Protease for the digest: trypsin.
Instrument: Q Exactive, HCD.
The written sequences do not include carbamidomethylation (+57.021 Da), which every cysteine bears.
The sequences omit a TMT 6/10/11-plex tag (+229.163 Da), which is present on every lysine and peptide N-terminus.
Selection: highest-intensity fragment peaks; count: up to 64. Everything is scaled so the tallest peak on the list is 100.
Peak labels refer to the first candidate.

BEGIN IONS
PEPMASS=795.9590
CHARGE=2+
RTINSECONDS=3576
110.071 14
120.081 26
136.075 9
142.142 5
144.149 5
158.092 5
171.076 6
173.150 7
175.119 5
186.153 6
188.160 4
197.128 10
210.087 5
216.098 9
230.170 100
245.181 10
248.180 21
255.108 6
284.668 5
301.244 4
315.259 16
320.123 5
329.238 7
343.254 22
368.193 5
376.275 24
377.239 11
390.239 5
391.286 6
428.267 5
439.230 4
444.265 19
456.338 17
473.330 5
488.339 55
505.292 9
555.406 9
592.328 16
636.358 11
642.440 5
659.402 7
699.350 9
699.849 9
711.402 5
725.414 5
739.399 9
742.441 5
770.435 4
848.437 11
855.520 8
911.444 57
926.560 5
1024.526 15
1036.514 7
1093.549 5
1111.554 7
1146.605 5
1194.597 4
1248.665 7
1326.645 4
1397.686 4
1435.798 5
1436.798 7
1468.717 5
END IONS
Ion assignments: 376.275: y1 +K, 636.358: y3 +ME, 848.437: y5 +PD, 1036.514: y7 +ST, 1248.665: y9 +LV, 343.254: b1 +I, 456.338: b2 +L, 555.406: b3 +V, 642.440: b4 +S, 315.259: a1, 230.170: tag ion
Peptide call: ILVSTPDMEK
Confidence: 99%
Mods: only the fixed ones | Cleavages seen: 7 of 9 | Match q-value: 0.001 | Measured neutral mass: 1589.903 Da | Residues the ladder does not order: P6-D7, M8-E9